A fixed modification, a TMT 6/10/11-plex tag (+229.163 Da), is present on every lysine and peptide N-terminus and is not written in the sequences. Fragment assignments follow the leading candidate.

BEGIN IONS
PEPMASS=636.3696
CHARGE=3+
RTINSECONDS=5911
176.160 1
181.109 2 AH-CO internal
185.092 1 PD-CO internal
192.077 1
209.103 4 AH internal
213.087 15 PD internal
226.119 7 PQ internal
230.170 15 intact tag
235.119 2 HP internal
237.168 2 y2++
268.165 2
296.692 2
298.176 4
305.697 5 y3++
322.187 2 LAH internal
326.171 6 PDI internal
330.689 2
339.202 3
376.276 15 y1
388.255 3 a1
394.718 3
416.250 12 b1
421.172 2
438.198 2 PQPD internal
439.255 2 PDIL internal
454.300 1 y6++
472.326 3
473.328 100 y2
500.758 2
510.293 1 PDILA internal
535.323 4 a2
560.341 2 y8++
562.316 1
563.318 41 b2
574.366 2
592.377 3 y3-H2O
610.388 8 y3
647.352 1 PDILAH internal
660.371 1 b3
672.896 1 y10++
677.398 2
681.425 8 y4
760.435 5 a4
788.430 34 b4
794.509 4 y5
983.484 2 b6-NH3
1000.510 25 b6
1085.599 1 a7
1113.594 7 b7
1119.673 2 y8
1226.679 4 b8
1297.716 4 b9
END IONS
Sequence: WFPQPDILAHPK 99%
Molecular formula: C87[13C]8H141N19[15N]2O20; Calculated mass: 1906.0871 Da; Precursor error: -0.1 ppm; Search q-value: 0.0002; Order not shown by the fragments: P5-D6

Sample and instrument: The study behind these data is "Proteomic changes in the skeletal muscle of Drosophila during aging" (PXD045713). Organism(s): Drosophila melanogaster. Experimental condition: run type: fraction series; strain: w1118; material: thorax (skeletal muscle), male; mixed conditions: age 1 week and 8 weeks; fraction: 12. The digest was prepared with trypsin. MS instrument: Orbitrap Fusion | fragmentation: HCD.